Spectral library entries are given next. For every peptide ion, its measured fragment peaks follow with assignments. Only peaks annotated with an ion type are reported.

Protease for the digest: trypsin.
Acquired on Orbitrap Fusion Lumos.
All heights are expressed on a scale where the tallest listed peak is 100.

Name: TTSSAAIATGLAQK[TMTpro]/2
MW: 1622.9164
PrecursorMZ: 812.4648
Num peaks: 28
185.091 8 b(2)-H2O
203.102 5 b(2)
228.098 7 internal SSA-H2O
230.113 13 internal SAA
246.108 12 internal SSA
272.123 13 b(3)-H2O
317.144 24 internal SSAA
343.195 11 internal SAAI
359.156 11 b(4)-H2O
430.192 18 b(5)-H2O
451.319 95 y(1)
501.230 47 b(6)-H2O
519.241 24 b(6)
562.351 21 y(2)-NH3
579.378 66 y(2)
614.315 16 b(7)-H2O
632.320 14 b(7)
650.414 100 y(3)
763.499 27 y(4)
820.518 84 y(5)
921.565 59 y(6)
922.568 66 y(6)+i
974.588 9 y(7)-H2O
975.591 10 y(7)-H2O+i
992.603 81 y(7)
993.606 85 y(7)+i
1105.688 17 y(8)
1176.728 10 y(9)
Estimated probability: 99%

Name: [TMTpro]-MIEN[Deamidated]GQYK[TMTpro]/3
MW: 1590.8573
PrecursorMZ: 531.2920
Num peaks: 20
136.076 16 immonium Y
301.114 4 internal N[Deamidated]GQ
305.214 11 whole tag
408.260 10 a(1)
436.255 41 b(1)
451.320 100 y(1)
521.345 4 a(2)
549.339 31 b(2)
614.383 29 y(2)
650.386 2 a(3)
678.382 22 b(3)
725.416 4 y(3)-NH3
742.444 2 y(3)
782.436 2 y(4)-NH3
793.411 4 b(4)
799.466 2 y(4)
822.434 2 a(5)
850.429 8 b(5)
950.496 2 a(6)
978.488 4 b(6)
Estimated probability: 99%

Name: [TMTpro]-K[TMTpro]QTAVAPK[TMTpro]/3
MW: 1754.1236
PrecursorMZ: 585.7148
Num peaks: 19
305.215 8 whole tag
369.261 12 b(1)²⁺
433.293 10 b(2)²⁺
451.319 22 y(1)
483.812 26 b(3)²⁺
519.333 47 b(4)²⁺
548.372 100 y(2)
568.866 53 b(5)²⁺
604.386 36 b(6)²⁺
619.408 34 y(3)
718.481 14 y(4)
737.516 10 b(1)
789.505 8 y(5)
890.565 6 y(6)
1018.631 6 y(7)
1037.666 15 b(4)
1108.727 6 a(5)
1136.730 12 b(5)
1207.756 22 b(6)
Estimated probability: 99%